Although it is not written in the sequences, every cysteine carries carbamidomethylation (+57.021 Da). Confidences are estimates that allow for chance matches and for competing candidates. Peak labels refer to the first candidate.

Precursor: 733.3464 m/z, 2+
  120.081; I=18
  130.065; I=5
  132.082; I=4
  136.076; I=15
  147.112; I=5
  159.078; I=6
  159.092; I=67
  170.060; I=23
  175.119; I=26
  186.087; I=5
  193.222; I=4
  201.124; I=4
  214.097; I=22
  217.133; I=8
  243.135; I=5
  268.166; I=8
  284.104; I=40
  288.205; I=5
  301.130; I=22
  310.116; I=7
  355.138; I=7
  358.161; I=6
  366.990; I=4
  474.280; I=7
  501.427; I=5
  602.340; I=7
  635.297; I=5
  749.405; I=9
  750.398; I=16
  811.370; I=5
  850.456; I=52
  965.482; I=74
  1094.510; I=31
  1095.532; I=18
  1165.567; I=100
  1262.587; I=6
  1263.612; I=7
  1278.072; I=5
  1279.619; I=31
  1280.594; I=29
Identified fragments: 120.081 [imm(F)] | 159.092 [imm(W)] | 175.119 [y_1] | 186.087 [int. NA] | 284.104 [b_2-NH3] | 288.205 [y_2] | 301.130 [b_2] | 355.138 [b_3-NH3] | 474.280 [y_3] | 602.340 [y_4] | 749.405 [y_5] | 850.456 [y_6] | 965.482 [y_7] | 1094.510 [y_8] | 1165.567 [y_9] | 1262.587 [y_10-NH3] | 1279.619 [y_10]
Peptide matches:
1) WNAEDTFQWLR, 99%
Elemental formula: C68H92N18O19; Precursor mass error: -0.2 ppm; Share of listed intensity explained: 70%; Bonds covered: 10 of 10; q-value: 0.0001; Neutral mass: 1464.678 Da; Stretches of unproven order: none

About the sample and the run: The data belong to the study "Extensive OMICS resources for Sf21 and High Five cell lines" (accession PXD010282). Organisms in this study: Spodoptera frugiperda and Trichoplusia ni. Sample conditions: strain: High Five; material: cells; extract: tryptic peptides, high pH reversed-phase prefractionated; method: MaxQuant Andromeda peak list, HCD FTMS. Cleavage enzyme: trypsin. These are deconvoluted peaks, so an ion of higher charge, the precursor included, can appear at its 1+ m/z.